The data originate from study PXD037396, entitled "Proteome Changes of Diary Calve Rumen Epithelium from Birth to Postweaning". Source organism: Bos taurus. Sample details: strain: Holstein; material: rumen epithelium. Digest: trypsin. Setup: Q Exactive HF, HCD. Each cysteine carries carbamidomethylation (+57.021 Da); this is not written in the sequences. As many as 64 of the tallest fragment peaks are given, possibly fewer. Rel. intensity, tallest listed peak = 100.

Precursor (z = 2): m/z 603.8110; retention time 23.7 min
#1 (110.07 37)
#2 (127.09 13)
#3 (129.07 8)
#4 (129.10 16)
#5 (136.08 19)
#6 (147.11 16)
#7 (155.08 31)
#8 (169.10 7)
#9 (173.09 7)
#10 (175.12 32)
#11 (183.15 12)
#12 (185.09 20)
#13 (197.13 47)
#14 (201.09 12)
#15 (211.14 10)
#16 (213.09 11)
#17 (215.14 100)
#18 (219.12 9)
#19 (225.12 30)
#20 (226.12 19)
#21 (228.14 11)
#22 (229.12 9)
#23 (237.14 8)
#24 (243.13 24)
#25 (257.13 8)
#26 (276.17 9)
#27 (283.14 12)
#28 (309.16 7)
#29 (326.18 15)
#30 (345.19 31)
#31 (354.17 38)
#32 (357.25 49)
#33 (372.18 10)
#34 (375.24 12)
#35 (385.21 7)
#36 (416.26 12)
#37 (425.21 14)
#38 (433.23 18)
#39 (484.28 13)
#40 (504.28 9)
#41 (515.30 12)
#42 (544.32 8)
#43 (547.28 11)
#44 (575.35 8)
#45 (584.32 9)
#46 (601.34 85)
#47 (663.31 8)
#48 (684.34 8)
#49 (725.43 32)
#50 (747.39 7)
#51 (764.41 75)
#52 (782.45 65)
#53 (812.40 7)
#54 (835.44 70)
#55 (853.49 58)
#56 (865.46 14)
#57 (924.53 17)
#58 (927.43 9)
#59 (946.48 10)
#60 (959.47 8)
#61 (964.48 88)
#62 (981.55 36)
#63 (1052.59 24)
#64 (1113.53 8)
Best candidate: EIEAYGQQLR, 0.99
Mods: none
Precursor error: +2.8 ppm
Explained intensity: 45%
Cleavages seen: 7 of 9
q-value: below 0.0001
Protein match: Envoplakin (EVPL, E1B9N6)
Neutral mass: 1205.607 Da
Fragment annotation: 215.14 a2 | 964.48 y8 | 601.34 y5 | 764.41 y6 | 835.44 y7 | 354.17 b3-H2O | 175.12 y1 | 225.12 b2-H2O | 243.13 b2 | 136.08 immonium Y | 425.21 b4-H2O | 201.09 internal EA | 416.26 y3 | 372.18 b3 | 946.48 y8-H2O | 584.32 y5-NH3 | 544.32 y4 | 257.13 internal QQ | 173.09 internal EA-CO
Likely co-fragmented peptide: VQQLQTSVDQHGDSLR (3+), giving 228.14 b2 | 375.24 y3 | 547.28 y5 | 812.40 y7 | 927.43 y8 | 1113.53 y10